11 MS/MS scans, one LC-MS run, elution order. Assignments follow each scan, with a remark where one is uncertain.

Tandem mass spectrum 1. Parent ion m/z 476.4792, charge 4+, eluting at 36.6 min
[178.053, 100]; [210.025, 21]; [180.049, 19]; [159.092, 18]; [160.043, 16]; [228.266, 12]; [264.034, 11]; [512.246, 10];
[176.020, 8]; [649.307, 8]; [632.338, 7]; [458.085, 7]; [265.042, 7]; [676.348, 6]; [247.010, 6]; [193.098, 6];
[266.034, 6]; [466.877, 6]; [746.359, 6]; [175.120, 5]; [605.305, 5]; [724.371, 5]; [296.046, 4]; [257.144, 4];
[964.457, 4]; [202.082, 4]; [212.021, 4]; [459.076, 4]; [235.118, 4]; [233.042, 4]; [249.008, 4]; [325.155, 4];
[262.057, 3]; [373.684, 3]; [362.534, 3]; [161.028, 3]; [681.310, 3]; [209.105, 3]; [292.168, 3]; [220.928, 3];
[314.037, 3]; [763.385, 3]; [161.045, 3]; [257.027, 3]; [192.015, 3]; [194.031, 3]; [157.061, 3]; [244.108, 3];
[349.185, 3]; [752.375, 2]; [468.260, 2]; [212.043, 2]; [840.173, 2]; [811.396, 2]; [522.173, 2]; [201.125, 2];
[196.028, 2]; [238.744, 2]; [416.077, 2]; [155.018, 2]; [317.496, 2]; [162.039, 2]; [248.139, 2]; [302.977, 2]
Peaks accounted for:
* 605.305 = y5
* 676.348 = y6 +A
* 763.385 = y7 +S
* 964.457 = y9 +SN
* 752.375 = b8
* 649.307 = b13^2
* 746.359 = y7-NH3
* 373.684 = y7-NH3^2
* 159.092 = imm(W)
Candidates, best first:
* SGTHLQAGWSNSAYHASK as its M+1 isotope: 75%

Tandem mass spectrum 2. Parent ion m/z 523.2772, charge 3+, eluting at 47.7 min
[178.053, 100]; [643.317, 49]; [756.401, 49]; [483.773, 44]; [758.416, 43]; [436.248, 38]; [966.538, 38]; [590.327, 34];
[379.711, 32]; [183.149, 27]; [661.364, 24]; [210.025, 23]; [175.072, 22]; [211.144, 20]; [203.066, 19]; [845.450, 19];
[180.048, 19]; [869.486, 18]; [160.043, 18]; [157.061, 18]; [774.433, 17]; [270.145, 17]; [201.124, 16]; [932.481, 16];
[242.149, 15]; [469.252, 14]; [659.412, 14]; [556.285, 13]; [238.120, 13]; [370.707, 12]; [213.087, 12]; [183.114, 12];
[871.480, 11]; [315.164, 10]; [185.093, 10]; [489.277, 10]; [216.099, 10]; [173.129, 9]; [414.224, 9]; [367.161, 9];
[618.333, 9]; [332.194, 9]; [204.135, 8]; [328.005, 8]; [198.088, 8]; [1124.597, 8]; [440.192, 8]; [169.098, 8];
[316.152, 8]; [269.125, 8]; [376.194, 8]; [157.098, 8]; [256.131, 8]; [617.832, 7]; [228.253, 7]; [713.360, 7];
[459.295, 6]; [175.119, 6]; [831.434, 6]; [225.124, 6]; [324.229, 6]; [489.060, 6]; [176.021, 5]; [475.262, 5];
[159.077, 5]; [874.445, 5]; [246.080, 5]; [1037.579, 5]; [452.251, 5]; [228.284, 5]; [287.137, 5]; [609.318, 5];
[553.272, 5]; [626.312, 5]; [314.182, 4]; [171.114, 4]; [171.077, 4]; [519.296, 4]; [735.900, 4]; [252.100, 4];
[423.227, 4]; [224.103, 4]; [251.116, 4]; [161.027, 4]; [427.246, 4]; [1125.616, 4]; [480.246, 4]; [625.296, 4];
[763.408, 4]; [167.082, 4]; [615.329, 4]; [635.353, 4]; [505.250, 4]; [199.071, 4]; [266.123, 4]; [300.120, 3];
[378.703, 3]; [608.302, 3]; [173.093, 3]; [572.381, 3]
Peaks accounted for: -
Candidates, best first: no reliable match

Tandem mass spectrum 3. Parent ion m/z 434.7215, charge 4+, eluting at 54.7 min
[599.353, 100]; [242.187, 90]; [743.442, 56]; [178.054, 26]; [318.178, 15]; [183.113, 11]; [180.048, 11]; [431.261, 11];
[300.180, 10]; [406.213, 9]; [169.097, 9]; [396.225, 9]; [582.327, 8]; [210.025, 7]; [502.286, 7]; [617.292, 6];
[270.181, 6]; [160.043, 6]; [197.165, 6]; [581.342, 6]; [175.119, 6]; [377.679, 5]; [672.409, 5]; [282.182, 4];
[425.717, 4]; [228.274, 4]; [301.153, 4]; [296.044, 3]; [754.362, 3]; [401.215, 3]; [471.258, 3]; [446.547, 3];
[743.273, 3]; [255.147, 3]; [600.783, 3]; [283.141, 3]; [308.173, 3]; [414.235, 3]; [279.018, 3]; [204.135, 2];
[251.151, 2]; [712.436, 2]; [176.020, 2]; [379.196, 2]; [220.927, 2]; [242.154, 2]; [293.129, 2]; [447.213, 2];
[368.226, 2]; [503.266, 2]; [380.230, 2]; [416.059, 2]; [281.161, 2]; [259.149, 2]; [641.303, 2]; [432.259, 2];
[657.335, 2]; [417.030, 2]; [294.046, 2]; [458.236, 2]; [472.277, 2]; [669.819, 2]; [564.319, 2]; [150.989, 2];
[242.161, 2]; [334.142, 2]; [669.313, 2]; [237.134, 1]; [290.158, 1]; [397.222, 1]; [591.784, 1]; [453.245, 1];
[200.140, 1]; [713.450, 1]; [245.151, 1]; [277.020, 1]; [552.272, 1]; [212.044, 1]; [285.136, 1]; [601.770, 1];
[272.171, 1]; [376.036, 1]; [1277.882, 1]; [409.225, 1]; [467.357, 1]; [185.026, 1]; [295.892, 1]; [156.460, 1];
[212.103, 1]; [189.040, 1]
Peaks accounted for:
* 175.119 = y1 +R
* 401.215 = y3 +PE
* 617.292 = y5 +DT
* 754.362 = y6 +H
* 377.679 = y6^2
* 600.783 = y10^2
* 669.313 = y11^2 +H
* 446.547 = y11^3
* 591.784 = y10-H2O^2
* 281.161 = b3-H2O
* 380.230 = b4-H2O
* 259.149 = b5-H2O^2
* 425.717 = b8-H2O^2
* 200.140 = a2
* 669.819 = y11^2 13C
Candidates, best first:
* QVAVHFADLHDTPER as its M+1 isotope: 50%

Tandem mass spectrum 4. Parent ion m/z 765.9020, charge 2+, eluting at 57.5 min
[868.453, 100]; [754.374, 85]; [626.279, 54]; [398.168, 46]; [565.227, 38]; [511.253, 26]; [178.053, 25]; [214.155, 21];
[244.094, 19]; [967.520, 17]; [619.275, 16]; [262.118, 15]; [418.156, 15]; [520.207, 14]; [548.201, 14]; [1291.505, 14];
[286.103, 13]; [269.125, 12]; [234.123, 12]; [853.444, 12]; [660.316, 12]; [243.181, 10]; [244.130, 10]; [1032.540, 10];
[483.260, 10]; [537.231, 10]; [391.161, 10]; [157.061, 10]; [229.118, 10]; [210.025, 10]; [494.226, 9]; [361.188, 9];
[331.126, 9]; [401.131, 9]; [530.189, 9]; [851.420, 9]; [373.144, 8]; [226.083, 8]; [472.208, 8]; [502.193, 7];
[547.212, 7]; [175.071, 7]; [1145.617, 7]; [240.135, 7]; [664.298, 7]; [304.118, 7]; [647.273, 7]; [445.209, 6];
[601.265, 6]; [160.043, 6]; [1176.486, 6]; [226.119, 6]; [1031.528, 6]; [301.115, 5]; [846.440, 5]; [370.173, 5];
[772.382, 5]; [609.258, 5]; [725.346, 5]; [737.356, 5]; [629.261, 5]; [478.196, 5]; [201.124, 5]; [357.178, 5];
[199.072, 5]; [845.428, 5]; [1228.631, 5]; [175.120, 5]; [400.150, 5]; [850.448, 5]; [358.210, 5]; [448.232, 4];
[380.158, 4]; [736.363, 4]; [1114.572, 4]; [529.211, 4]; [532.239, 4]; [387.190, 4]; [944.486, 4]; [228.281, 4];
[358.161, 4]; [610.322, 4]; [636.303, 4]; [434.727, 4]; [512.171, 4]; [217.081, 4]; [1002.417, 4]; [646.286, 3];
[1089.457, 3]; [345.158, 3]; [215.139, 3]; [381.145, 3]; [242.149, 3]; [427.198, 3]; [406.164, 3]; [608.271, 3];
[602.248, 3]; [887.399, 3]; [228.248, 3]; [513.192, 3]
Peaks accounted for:
* 175.120 = y1 +R
* 448.232 = y3 +C(+57.02)I
* 660.316 = y5 +PD
* 845.428 = y6 +K(+57.02)
* 944.486 = y7 +V
* 1031.528 = y8 +S
* 387.190 = b4
* 240.135 = b3-H2O
Candidates, best first:
* GTVELSVK(+57.02)PDC(+57.02)IR: 35%

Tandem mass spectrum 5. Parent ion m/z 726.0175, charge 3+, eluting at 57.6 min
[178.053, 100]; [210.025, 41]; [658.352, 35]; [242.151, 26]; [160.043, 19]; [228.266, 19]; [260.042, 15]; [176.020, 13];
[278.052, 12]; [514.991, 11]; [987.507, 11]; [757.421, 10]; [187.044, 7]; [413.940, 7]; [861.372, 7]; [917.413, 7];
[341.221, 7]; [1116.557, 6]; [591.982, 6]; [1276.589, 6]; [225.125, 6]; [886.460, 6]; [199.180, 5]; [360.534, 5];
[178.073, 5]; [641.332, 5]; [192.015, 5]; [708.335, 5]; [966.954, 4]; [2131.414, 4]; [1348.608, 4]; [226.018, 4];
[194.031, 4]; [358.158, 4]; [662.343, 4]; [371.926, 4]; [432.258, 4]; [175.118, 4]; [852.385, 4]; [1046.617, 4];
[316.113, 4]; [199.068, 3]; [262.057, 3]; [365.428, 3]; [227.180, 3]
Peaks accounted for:
* 432.258 = y3 +REK
* 658.352 = y5 +PE
* 757.421 = y6 +V
* 886.460 = y7 +E
* 987.507 = y8 +T
* 1116.557 = y9 +E
* 1276.589 = y10 +C(+57.02)
* 917.413 = y15^2
* 966.954 = y16^2 +V
* 242.151 = b2 +IQ
* 341.221 = b3 +V
* 641.332 = y5-NH3
* 225.125 = b2-NH3
* 316.113 = int DEA
Candidates, best first:
* IQVLEDEAC(+57.02)ETEVPEREK as its M+2 isotope: 99%
Molecular formula: C90H148N24O36S | Matched intensity: 29% | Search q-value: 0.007

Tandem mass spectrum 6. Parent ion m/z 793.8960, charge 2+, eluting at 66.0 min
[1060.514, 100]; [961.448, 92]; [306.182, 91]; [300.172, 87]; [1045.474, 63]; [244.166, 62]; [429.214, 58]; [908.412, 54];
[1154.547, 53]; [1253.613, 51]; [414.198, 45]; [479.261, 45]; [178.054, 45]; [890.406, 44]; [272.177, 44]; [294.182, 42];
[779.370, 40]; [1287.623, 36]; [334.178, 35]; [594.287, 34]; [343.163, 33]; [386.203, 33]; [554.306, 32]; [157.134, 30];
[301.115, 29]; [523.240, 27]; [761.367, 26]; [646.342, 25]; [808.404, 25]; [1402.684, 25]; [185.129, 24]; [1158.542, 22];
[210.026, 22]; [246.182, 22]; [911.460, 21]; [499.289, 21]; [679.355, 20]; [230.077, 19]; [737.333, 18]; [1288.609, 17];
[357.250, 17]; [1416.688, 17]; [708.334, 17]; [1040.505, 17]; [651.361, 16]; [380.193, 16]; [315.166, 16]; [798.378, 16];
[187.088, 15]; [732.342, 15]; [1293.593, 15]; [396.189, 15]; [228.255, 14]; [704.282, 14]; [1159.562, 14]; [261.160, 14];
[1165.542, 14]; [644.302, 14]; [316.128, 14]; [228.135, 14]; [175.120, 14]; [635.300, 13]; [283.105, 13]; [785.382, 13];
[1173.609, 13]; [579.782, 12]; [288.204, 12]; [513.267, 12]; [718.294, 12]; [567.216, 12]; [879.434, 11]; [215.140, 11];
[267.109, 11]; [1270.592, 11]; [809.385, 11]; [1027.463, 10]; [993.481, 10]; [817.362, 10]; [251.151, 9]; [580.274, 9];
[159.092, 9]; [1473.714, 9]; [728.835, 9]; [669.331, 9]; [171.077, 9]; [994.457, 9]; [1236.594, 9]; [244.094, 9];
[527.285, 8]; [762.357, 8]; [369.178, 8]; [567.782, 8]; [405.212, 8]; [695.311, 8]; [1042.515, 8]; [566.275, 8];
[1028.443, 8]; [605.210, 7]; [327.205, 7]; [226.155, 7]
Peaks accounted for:
* 175.120 = y1 +R
* 288.204 = y2 +I
* 554.306 = y4 +HE
* 669.331 = y5 +D
* 798.378 = y6 +E
* 911.460 = y7 +L
* 1040.505 = y8 +E
* 1154.547 = y9 +N
* 1253.613 = y10 +V
* 1416.688 = y11 +Y
* 334.178 = b2 +(+57.02)-LY
* 1236.594 = y10-NH3
* 306.182 = a2
* 785.382 = parent-NH3^2
Candidates, best first:
* (+57.02)-LYVNELEDHEIR: 60%

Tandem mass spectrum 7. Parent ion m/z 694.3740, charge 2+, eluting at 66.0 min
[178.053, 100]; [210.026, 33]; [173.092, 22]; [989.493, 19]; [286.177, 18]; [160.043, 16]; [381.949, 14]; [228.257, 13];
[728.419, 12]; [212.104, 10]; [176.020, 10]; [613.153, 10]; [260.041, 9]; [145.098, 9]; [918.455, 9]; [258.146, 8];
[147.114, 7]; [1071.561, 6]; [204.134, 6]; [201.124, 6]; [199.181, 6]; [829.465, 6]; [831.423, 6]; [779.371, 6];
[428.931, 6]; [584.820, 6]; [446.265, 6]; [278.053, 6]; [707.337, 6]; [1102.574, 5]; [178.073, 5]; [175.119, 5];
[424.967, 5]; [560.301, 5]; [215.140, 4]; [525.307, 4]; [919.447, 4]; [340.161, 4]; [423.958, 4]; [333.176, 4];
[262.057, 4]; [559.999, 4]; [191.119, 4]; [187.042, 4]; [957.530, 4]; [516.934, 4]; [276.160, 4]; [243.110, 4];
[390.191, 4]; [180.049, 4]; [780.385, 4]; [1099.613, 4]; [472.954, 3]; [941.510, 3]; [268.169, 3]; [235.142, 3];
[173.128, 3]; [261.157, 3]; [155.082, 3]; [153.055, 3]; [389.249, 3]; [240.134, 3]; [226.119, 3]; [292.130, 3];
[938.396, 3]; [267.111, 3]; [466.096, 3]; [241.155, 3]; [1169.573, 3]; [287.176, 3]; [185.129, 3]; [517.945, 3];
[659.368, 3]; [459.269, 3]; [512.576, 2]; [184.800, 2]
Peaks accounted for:
* 147.114 = y1 +K
* 333.176 = y2 +E(+57.02)
* 446.265 = y3 +I
* 560.301 = y4 +N
* 659.368 = y5 +V
* 831.423 = y7 +GD
* 918.455 = y8 +S
* 989.493 = y9 +A
* 1102.574 = y10 +I
* 173.092 = b2 +TA
* 286.177 = b3 +L
* 155.082 = b2-H2O
* 268.169 = b3-H2O
* 145.098 = a2
Candidates, best first:
* TALIASGDVNIE(+57.02)K: 65%

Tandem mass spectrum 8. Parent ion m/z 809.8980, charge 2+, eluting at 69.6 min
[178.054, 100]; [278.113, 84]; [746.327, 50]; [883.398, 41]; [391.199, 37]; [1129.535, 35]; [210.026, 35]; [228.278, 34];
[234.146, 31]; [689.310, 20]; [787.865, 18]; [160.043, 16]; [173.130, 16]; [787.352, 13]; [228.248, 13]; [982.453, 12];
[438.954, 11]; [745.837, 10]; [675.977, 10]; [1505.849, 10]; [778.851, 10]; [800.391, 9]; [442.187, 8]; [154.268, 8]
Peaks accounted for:
* 234.146 = y2 +SK
* 689.310 = y6
* 746.327 = y7 +G
* 883.398 = y8 +H
* 982.453 = y9 +V
* 1129.535 = y10 +F
* 278.113 = b2 +YN
* 391.199 = b3 +L
Candidates, best first:
* YNLVFVHGPDQN(+0.98)SK: 70%
* YNLVFVHGPDQ(+0.98)NSK: 25%
The doubt is over which residue is modified.

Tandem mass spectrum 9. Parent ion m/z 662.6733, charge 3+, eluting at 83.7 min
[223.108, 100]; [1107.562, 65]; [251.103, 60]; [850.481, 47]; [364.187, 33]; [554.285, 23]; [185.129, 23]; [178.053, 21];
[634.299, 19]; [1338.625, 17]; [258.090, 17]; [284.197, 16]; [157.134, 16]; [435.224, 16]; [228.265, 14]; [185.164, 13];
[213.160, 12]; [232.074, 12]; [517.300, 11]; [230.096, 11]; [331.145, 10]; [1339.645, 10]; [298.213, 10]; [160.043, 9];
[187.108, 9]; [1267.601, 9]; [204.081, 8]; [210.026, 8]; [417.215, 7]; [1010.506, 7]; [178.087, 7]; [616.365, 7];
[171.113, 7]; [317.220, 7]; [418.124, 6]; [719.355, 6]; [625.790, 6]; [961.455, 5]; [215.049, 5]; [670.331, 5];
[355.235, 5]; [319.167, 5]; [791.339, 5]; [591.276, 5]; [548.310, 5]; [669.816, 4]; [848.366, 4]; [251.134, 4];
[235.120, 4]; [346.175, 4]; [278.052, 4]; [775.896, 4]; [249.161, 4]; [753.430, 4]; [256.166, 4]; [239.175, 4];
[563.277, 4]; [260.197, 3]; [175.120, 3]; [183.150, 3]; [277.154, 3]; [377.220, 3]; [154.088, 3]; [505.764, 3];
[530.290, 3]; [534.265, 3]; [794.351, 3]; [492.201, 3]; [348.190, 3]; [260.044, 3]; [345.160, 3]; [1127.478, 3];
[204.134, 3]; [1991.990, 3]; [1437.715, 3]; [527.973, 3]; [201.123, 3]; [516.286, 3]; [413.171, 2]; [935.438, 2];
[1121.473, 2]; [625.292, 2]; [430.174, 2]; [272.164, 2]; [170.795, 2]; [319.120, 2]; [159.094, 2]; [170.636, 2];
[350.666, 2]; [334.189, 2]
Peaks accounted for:
* 260.197 = y2 +LK
* 317.220 = y3 +G
* 517.300 = y5 +AE
* 616.365 = y6 +V
* 753.430 = y7 +H
* 377.220 = y7^2
* 850.481 = y8 +P
* 1010.506 = y9 +C(+57.02)
* 505.764 = y9^2
* 1107.562 = y10 +P
* 554.285 = y10^2
* 1267.601 = y11 +C(+57.02)
* 634.299 = y11^2
* 1338.625 = y12 +A
* 669.816 = y12^2
* 1437.715 = y13 +V
* 719.355 = y13^2
* 775.896 = y14^2 +L
* 251.103 = b2 +SY
* 364.187 = b3 +L
* 435.224 = b4 +A
* 548.310 = b5 +L
* 625.292 = y11-H2O^2
* 625.790 = y11-NH3^2
* 346.175 = b3-H2O
* 417.215 = b4-H2O
* 530.290 = b5-H2O
* 223.108 = a2
* 157.134 = int LA-CO
* 171.113 = int VA
* 185.129 = int LA
* 185.164 = int LV-CO
* 204.081 = int AC(+57.02)-CO
* 213.160 = int LV
* 230.096 = int C(+57.02)P-CO
* 232.074 = int AC(+57.02)
* 235.120 = int PH
* 249.161 = int YL-CO
* 258.090 = int C(+57.02)P
* 277.154 = int YL
* 284.197 = int ALV
* 298.213 = int LAL
* 331.145 = int VAC(+57.02)
* 334.189 = int PHV
* 348.190 = int YLA
* 355.235 = int ALVA
* 418.124 = int C(+57.02)PC(+57.02)
* 492.201 = int PC(+57.02)PH
* 534.265 = int PHVAE
* 591.276 = int PC(+57.02)PHV
Candidates, best first:
* SYLALVAC(+57.02)PC(+57.02)PHVAEGLK as its M+1 isotope: 99%
Molecular formula: C88H141N23O25S2 | Matched intensity: 78% | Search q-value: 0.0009

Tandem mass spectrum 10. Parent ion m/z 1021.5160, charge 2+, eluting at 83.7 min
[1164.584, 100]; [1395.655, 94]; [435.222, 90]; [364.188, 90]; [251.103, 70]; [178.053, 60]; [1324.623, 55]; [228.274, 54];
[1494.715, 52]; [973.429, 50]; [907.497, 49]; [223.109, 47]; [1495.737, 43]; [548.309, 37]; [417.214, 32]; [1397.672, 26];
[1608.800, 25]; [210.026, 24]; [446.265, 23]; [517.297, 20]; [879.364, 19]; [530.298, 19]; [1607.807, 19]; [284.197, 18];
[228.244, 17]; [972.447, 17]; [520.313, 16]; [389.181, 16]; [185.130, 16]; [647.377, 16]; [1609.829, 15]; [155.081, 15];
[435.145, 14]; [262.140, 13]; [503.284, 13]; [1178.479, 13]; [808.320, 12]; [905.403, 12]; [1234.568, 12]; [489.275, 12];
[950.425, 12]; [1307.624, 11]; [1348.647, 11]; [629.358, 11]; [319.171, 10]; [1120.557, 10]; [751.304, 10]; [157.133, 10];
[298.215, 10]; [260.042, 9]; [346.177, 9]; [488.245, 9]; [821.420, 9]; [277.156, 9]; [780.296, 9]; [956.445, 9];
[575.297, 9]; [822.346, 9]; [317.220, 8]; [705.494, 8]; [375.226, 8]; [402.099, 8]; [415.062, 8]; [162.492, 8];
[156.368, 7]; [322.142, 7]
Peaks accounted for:
* 317.220 = y3 +GLK
* 446.265 = y4 +E
* 517.297 = y5 +A
* 907.497 = y8 +PH(+57.02)V
* 1164.584 = y10 +PC(+57.02)
* 1324.623 = y11 +C(+57.02)
* 1395.655 = y12 +A
* 1494.715 = y13 +V
* 1607.807 = y14 +L
* 251.103 = b2 +SY
* 364.188 = b3 +L
* 435.222 = b4 +A
* 548.309 = b5 +L
* 647.377 = b6 +V
* 346.177 = b3-H2O
* 417.214 = b4-H2O
* 530.298 = b5-H2O
* 629.358 = b6-H2O
* 223.109 = a2
* 520.313 = a5
* 157.133 = int LA-CO
* 185.130 = int LA
* 277.156 = int YL
* 284.197 = int ALV
* 298.215 = int LAL
* 1608.800 = y14 13C
Candidates, best first:
* SYLALVAC(+57.02)PC(+57.02)PH(+57.02)VAEGLK: 70%

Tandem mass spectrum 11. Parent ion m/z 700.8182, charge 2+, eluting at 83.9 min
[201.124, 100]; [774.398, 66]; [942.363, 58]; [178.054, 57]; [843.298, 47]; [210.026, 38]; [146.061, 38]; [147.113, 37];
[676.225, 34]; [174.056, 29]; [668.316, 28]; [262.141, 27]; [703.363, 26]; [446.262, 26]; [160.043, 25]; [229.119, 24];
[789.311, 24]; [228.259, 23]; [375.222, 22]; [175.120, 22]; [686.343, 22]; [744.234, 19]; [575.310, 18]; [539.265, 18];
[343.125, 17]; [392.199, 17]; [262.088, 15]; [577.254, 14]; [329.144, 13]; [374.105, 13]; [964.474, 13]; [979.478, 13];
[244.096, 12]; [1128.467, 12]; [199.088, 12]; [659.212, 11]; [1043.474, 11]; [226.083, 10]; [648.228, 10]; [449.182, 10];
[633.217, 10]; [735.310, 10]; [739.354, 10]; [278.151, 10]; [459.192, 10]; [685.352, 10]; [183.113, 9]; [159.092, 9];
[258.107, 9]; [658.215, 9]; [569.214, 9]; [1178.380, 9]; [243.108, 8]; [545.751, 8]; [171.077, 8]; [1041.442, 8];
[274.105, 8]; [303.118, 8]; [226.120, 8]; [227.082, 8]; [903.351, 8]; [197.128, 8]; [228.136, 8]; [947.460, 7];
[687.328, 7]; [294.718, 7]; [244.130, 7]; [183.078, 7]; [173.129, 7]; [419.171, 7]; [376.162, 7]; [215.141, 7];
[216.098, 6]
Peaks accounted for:
* 147.113 = y1 +K
* 278.151 = y2 +M
* 392.199 = y3 +N
* 539.265 = y4 +F
* 668.316 = y5 +E
* 1043.474 = y8 +DM(+15.99)I
* 229.119 = b2 +DI
* 577.254 = y9-H2O^2
* 201.124 = a2
Candidates, best first:
* DIQDM(+15.99)IEFNMK as its M+1 isotope: 99%
Molecular formula: C59H94N14O21S2 | Matched intensity: 20% | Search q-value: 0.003

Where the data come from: Biological source: Temnothorax nylanderi. Cleavage enzyme: trypsin. Note that the data were acquired on Q Exactive HF with HCD fragmentation.